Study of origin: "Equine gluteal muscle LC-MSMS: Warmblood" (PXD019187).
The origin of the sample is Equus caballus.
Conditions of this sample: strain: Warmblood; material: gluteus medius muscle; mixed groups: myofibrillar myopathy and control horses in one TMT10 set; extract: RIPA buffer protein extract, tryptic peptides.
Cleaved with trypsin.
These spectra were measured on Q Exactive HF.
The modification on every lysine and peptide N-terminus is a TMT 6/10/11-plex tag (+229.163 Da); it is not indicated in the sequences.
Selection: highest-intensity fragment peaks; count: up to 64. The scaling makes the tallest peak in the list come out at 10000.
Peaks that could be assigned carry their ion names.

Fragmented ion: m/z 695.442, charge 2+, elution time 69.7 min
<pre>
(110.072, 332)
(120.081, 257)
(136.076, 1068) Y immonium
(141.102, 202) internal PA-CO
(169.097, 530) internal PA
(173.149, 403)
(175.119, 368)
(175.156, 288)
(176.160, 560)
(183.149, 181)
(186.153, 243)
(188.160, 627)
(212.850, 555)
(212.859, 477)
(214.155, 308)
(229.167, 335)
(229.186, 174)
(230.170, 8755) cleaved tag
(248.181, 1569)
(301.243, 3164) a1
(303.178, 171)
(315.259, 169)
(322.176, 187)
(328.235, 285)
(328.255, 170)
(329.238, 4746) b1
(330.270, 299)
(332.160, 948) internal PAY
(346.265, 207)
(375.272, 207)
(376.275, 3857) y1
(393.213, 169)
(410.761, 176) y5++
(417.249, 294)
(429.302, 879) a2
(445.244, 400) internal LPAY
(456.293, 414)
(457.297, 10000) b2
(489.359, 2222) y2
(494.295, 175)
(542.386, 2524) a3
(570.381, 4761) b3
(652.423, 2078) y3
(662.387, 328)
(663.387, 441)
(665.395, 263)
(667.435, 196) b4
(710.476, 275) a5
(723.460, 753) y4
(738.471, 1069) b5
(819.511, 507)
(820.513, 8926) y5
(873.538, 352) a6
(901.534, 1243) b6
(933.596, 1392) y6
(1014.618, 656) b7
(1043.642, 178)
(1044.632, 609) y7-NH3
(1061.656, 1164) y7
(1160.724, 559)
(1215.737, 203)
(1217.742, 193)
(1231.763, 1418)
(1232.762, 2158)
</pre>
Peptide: VQLPAYLK
Chance of being right: 99%
Lower-ranked matches: none in contention
Chemical formula: C61[13C]8H114N12[15N]2O15; Monoisotopic mass: 1388.8797 Da; Bond coverage: 7 of 7; Organism: Equus caballus; Measured neutral mass: 1388.869 Da; Order not shown by the fragments: none